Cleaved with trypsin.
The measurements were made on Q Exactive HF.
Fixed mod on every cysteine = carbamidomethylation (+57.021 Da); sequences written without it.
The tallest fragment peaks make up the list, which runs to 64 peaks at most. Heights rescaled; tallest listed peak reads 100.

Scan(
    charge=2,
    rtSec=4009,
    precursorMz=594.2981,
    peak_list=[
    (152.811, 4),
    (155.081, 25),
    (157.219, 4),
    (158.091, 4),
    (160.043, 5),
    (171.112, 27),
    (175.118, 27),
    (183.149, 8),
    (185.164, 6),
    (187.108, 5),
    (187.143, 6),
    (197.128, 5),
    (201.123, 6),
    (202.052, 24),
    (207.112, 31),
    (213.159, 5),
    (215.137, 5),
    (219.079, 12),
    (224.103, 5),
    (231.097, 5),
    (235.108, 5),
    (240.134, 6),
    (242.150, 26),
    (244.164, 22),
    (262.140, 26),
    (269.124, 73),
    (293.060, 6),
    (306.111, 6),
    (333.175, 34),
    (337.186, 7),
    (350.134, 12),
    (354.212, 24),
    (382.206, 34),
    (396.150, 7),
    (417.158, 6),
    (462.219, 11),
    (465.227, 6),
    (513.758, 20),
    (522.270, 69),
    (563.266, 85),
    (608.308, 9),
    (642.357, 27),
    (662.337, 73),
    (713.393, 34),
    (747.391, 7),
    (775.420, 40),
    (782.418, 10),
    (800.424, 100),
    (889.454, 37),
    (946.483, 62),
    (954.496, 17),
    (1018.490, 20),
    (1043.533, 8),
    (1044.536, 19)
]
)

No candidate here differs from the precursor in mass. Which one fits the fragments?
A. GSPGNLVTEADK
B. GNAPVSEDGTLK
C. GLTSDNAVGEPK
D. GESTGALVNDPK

(A)

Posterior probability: 99%
Marked peaks: 155.081 int. PG, 185.164 int. LV-CO, 201.123 int. VT, 213.159 int. LV, 224.103 b(3)-H2O, 231.097 int. TE, 262.140 y(2), 269.124 int. PGN, 333.175 y(3), 382.206 int. PGNL, 396.150 b(5)-NH3, 417.158 int. TEAD, 462.219 y(4), 465.227 y(9)-NH3++, 513.758 y(10)-NH3++, 522.270 y(10)++, 563.266 y(5), 608.308 b(7)-NH3, 662.337 y(6), 775.420 y(7), 889.454 y(8), 946.483 y(9), 1043.533 y(10)